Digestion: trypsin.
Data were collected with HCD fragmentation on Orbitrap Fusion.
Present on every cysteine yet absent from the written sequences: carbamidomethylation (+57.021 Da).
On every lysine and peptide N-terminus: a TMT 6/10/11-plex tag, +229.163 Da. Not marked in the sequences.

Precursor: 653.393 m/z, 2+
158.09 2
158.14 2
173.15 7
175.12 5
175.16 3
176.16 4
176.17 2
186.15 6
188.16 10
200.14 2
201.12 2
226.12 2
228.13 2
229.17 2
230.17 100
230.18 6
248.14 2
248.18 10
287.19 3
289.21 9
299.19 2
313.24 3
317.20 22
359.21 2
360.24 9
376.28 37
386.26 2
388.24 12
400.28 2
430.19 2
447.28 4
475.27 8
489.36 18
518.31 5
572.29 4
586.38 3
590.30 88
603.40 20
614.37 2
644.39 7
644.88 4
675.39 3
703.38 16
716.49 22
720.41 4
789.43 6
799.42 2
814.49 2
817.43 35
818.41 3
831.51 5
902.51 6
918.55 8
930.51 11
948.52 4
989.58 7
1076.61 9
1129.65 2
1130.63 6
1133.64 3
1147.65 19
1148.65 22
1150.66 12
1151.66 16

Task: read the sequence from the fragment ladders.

The precursor m/z of 653.393 at charge 2+ translates to a neutral mass of 1304.771 Da.

y-ion series, C-terminus onward, starting at 19.018 (water plus a proton):
y1 376.28: +357.26 = K(+229.16)
y2 489.36: +113.08 = L/I
y3 603.40: +114.04 = N
y4 716.49: +113.09 = L/I
y5 831.51: +115.02 = D
y6 918.55: +87.04 = S
y7 989.58: +71.03 = A
How far from the last y ion to MH+? 316.20 = S with the terminal +229.16

Stepping through the b ions from the N-terminus, beginning from a proton (1.007):
b1 317.20: +316.19 = S with the terminal +229.16
b2 388.24: +71.04 = A
b3 475.27: +87.03 = S
b4 590.30: +115.03 = D
b5 703.38: +113.08 = L/I
b6 817.43: +114.05 = N
b7 930.51: +113.08 = L/I
How far from the last b ion to MH+ minus water? 357.26 = K(+229.16)

Assigned peptide SASDINLK, theoretical mass 1304.771 Da. Note that the steps do not separate L from I.

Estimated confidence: almost certain
Explained peaks: 200.14: internal-IN-CO | 228.13: internal-IN | 230.17: cleaved tag | 289.21: a1 | 317.20: b1 | 360.24: a2 | 376.28: y1 | 388.24: b2 | 430.19: internal-SDIN | 447.28: a3 | 475.27: b3 | 489.36: y2 | 572.29: b4-H2O | 586.38: y3-NH3 | 590.30: b4 | 603.40: y3 | 644.39: precursor-H2O(2+) | 644.88: precursor-NH3(2+) | 675.39: a5 | 703.38: b5 | 716.49: y4 | 789.43: a6 | 799.42: b6-H2O | 814.49: y5-NH3 | 817.43: b6 | 831.51: y5 | 902.51: a7 | 918.55: y6 | 930.51: b7 | 989.58: y7